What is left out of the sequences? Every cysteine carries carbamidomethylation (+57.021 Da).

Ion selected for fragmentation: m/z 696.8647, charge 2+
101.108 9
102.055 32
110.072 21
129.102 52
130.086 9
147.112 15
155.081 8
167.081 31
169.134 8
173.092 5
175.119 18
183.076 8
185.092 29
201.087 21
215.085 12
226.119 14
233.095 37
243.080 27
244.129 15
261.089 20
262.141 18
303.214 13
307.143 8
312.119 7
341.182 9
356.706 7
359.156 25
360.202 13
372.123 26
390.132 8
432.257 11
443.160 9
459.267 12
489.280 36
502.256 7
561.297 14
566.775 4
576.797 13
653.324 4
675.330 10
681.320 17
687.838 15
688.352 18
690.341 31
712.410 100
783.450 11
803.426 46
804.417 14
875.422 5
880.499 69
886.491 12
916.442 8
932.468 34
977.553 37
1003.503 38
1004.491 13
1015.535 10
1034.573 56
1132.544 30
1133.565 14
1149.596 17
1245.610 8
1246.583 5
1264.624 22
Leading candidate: KDDGPPAPGVVGAGR
Confidence: 99%
Other candidates: none
Mods: none
Calculated mass: 1391.7157 Da
Error: -0.6 ppm
Share of listed intensity explained: 40%
Bonds covered: 10 of 14
Observed mass: 1391.715 Da
Residues the ladder does not order: P8-V10, G12-G14
What each peak is: 712.41 y8, 880.50 y10, 1034.57 y12, 977.55 y11, 489.28 y11^2+, 359.16 b3, 1264.62 y14, 175.12 y1, 688.35 precursor-17^2+, 681.32 b7, 1149.60 y13, 244.13 b2, 226.12 b2-18, 360.20 y4, 459.27 y5, 783.45 y9, 101.11 a1, 155.08 int(GP), 356.71 y8^2+, 653.32 a7
Likely co-fragmented peptide: EMEAELEEERK [z=2] - 147.11 y1, 261.09 b2, 303.21 y2, 390.13 b3, 432.26 y3, 561.30 y4, 690.34 y5, 803.43 y6, 932.47 y7, 1003.50 y8, 1132.54 y9

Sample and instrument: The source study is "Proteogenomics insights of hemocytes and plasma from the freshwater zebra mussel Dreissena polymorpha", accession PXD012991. The material is from Dreissena polymorpha. Proteolysis was carried out with trypsin. Instrument | Q Exactive.